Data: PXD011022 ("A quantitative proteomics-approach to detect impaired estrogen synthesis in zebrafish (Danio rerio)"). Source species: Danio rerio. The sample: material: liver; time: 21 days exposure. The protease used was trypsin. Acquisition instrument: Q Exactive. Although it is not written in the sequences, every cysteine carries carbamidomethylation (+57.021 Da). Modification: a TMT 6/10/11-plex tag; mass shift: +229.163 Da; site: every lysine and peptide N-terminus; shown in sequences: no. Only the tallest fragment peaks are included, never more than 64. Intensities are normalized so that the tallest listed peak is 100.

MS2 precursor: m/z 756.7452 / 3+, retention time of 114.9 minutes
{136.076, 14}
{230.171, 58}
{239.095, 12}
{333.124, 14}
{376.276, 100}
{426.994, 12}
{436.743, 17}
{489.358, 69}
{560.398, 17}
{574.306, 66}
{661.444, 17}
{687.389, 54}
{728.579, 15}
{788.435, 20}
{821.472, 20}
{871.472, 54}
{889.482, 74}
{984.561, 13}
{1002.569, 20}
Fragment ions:
* 230.171 = whole tag
* 333.124 = int NSM
* 376.276 = y1
* 489.358 = y2
* 560.398 = y3
* 574.306 = b4
* 661.444 = y4
* 687.389 = b5
* 788.435 = b6
* 821.472 = y5
* 871.472 = b7-H2O
* 889.482 = b7
* 984.561 = b8-H2O
* 1002.569 = b8
Interpretation: GTGELTTLLNSMCTAIK
Confidence in the match: 99%
Backbone bonds with an ion: 10 of 16; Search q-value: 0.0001; Species: Danio rerio; Neutral mass: 2267.214 Da